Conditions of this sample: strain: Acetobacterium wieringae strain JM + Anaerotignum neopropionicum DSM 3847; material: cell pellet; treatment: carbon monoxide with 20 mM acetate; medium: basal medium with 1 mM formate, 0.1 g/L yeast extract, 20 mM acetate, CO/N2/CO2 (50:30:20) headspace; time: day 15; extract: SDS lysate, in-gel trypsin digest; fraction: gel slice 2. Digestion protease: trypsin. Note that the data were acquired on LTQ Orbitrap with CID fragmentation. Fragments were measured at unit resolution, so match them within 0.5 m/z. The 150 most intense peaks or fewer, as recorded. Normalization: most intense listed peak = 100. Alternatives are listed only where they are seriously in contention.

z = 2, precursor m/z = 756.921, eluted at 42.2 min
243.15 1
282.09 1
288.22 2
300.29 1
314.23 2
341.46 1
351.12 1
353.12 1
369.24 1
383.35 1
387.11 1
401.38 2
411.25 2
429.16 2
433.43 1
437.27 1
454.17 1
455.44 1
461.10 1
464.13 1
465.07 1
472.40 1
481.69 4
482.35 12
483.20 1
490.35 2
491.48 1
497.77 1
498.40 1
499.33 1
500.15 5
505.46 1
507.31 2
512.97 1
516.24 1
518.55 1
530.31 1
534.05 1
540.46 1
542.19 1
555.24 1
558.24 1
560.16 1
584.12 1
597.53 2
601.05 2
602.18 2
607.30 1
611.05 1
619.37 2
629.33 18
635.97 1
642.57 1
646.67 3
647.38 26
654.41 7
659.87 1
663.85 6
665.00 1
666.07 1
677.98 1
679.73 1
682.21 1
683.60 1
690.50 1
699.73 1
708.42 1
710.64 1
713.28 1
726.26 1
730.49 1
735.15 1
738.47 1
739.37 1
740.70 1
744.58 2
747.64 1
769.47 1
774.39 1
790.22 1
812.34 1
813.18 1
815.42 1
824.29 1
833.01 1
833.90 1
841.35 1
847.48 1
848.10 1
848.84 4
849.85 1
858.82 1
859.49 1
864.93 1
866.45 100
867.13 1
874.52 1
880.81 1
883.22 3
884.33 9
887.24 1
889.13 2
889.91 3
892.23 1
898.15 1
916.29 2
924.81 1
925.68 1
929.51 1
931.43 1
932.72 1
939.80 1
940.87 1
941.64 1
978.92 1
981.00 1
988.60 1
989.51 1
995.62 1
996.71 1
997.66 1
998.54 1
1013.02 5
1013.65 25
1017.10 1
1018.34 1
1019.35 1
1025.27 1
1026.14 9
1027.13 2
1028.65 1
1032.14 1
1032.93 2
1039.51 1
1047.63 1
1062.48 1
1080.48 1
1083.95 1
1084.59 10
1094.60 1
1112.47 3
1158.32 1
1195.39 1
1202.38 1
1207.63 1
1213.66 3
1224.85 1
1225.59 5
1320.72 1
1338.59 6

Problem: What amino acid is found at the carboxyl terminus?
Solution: Arginine, written R.

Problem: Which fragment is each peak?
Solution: {"288.22": "y2", "411.25": "b4-H2O", "482.35": "y4-H2O or b5-H2O", "597.53": "y5", "619.37": "a6", "629.33": "b6-H2O", "647.38": "b6", "654.41": "y6", "663.85": "y12 2+", "866.45": "y8", "1013.65": "y9 or b10", "1084.59": "y10", "1112.47": "b11", "1213.66": "y11", "1225.59": "b12", "1338.59": "b13"}

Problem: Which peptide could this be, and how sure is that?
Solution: SVLEAFPDGPVIIR
Probability correct: 99%

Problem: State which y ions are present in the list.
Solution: y2, y5, y6, y8, y10, y11 and y12.

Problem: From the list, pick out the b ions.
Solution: b6, b11, b12 and b13.

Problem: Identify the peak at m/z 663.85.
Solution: The peak at m/z 663.85 is the ion y12 2+, which here means the last 12 residues (LEAFPDGPVIIR), charge 2+.